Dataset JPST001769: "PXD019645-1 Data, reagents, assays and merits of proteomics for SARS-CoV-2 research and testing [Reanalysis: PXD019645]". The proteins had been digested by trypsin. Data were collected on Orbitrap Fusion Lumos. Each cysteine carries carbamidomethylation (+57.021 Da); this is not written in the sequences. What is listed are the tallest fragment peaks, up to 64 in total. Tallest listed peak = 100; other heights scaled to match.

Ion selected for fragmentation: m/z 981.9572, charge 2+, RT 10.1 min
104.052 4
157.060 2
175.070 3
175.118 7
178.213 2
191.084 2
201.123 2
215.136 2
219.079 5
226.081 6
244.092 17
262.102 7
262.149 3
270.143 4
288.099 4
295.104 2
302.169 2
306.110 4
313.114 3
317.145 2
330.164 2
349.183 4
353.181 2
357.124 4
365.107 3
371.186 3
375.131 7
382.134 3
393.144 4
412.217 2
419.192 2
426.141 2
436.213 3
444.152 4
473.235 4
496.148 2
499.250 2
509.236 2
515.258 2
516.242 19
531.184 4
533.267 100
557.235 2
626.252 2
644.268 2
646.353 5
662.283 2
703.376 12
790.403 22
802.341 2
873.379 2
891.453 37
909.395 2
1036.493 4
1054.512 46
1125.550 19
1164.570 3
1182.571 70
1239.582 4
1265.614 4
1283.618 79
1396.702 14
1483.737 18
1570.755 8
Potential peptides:
1. SSSMSSLTGAYTSGIPSSSR (confidence 0.99)
Elemental formula: C79H131N23O33S
Monoisotopic mass: 1961.9000 Da
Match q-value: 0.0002
Peak assignments:
- y1, 175.118
- y2, 262.149
- y3, 349.183
- y4, 436.213
- y5, 533.267
- y6, 646.353
- y7, 703.376
- y8, 790.403
- y9, 891.453
- y10, 1054.512
- y11, 1125.550
- y12, 1182.571
- y13, 1283.618
- y14, 1396.702
- y15, 1483.737
- y16, 1570.755
- b2, 175.070
- b3, 262.102
- b4, 393.144
- b10, 909.395
- y4-17, 419.192
- y5-18, 515.258
- y5-17, 516.242
- y10-18, 1036.493
- y12-18, 1164.570
- y13-18, 1265.614
- b2-18, 157.060
- b3-18, 244.092
- b4-18, 375.131
- b7-18, 662.283
- internal-SM-28, 191.084
- internal-SL, 201.123
- internal-LT, 215.136
- internal-SM, 219.079
- internal-SSM-18, 288.099
- internal-SLT, 302.169
- internal-SSM, 306.110
- M immonium, 104.052